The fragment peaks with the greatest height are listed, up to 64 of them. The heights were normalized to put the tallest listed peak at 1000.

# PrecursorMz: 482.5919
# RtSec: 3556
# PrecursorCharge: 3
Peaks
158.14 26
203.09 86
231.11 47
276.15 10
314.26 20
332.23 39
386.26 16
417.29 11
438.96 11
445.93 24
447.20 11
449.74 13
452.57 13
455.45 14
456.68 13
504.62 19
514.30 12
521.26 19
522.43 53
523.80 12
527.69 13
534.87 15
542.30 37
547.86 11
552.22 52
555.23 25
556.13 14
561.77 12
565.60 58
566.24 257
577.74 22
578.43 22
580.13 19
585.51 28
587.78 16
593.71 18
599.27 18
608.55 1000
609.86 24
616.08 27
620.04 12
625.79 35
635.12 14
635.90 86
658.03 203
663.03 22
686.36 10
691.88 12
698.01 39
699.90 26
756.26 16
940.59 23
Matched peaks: 585.51 is y5, 608.55 is y11^2, 658.03 is y12^2 +V, 231.11 is b2 +MV, 542.30 is y9-18^2, 940.59 is b9-18, 203.09 is a2
Possible peptides:
* MVGGC(cam)TRVPIVKE - highly likely, 90%
Mods: carbamidomethylation on C5; Calculated mass: 1444.7530 Da; Error: +0.6 ppm; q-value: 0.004; From protein: Heat shock protein homolog pss1 (pss1, O59838); Location: 342-354; Species: Schizosaccharomyces pombe; Order not shown by the fragments: G3-V8, P9-E13

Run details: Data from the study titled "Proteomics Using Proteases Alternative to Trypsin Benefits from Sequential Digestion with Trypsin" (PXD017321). Source organism: Schizosaccharomyces pombe OY26. The sample: strain: oy26; material: whole cell lysate; extract: in-gel digest with GluC. Protease: Glu-C. Fragmentation by CID; spectra measured on LTQ Orbitrap Elite. Low-resolution MS/MS; allow 0.5 m/z on fragment masses.